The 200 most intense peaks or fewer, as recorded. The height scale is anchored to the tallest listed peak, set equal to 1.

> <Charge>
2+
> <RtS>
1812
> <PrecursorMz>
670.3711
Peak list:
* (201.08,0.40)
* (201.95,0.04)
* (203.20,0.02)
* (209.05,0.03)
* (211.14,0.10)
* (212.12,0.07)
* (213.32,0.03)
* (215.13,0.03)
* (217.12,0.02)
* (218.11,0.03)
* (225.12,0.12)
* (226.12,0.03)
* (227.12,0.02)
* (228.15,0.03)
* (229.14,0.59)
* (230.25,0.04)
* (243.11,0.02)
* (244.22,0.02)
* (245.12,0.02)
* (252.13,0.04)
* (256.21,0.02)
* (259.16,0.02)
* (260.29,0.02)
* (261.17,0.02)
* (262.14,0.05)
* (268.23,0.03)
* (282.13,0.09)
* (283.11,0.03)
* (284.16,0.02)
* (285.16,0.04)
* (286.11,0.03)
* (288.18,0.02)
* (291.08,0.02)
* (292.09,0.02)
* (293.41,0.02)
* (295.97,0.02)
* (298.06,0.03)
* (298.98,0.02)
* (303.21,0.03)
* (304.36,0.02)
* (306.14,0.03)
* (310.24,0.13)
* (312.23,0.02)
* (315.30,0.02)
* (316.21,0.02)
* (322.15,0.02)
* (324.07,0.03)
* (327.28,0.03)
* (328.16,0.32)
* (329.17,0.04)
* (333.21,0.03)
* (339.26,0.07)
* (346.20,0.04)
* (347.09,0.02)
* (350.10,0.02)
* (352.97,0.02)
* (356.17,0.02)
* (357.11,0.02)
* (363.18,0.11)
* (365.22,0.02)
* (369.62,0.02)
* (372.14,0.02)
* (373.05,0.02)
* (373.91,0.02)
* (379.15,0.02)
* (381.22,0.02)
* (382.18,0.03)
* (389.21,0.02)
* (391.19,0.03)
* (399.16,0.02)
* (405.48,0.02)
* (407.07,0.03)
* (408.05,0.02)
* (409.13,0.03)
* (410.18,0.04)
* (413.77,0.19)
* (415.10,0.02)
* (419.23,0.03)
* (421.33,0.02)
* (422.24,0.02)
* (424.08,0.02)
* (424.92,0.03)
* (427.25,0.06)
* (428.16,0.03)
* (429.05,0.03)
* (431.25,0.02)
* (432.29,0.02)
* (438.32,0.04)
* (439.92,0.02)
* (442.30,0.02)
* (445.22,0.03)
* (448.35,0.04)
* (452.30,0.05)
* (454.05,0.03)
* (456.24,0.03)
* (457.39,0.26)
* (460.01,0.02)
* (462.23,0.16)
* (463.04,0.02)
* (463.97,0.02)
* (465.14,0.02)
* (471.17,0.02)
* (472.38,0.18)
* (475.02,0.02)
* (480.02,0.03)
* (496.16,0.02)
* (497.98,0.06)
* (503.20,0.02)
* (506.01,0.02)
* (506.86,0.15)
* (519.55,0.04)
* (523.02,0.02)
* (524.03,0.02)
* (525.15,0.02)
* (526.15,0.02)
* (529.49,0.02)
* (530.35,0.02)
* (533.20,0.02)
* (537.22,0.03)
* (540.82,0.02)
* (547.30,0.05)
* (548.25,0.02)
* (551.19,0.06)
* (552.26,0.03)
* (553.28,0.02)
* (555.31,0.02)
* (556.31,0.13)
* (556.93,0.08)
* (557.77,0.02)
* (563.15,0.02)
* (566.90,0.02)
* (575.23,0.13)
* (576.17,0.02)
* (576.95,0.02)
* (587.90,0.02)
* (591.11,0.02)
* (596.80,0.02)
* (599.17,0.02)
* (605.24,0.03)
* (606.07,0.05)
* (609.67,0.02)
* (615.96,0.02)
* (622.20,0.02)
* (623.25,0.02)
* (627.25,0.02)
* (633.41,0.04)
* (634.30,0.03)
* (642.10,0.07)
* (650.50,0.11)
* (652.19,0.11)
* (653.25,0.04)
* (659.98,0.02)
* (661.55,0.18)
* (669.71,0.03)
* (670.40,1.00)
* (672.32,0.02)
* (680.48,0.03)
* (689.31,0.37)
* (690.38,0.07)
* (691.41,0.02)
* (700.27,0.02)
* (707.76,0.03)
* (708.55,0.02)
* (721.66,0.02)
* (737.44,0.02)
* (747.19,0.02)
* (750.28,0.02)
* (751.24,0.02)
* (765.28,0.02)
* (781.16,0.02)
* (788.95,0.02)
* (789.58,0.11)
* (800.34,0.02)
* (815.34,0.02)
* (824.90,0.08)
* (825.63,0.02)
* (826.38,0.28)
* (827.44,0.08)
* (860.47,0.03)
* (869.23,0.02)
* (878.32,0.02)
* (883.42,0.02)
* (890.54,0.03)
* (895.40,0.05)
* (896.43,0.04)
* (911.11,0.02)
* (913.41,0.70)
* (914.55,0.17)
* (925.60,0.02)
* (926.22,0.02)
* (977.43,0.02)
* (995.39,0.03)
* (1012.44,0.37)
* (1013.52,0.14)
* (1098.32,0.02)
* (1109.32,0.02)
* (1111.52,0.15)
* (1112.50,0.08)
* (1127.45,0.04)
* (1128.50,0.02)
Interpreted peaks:
  201.08 a2
  211.14 b2-H2O
  229.14 b2
  262.14 y2
  310.24 b3-H2O
  328.16 b3
  363.18 y3
  399.16 a4
  409.13 b4-H2O
  413.77 y7(2+)
  427.25 b4
  457.39 y8(2+)
  462.23 y4
  463.04 y4 M+1
  506.86 y9(2+)
  556.31 y10(2+)
  575.23 y5
  576.17 y5 M+1
  661.55 prec-H2O(2+)
  689.31 y6
  690.38 y6 M+1
  765.28 b7
  826.38 y7
  827.44 y7 M+1
  913.41 y8
  914.55 y8 M+1
  977.43 b9
  1012.44 y9
  1013.52 y9 M+1
  1111.52 y10
  1112.50 y10 M+1
ID: EVVVSHNIVTSR
Estimated probability: 0.99
Alternatives: -
Molecular formula: C57H98N18O19; Calculated mass: 1338.7256 Da; Bond coverage: 9 of 11; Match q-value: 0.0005; Protein: Putative cysteine protease YraA (yraA, O06006); Protein positions: 141-152; Measured neutral mass: 1338.728 Da; Termini: one end was not made by the enzyme

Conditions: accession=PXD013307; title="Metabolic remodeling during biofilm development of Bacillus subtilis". The sample was obtained from Bacillus subtilis subsp. subtilis NCIB 3610 = ATCC 6051 = DSM 10. Experimental condition: strain: NCIB 3610; material: pellicle biofilm cells; time: 32 h. Proteins were cut into peptides with trypsin. Fragmentation by HCD. Expect fragment mass errors of up to 0.5 m/z.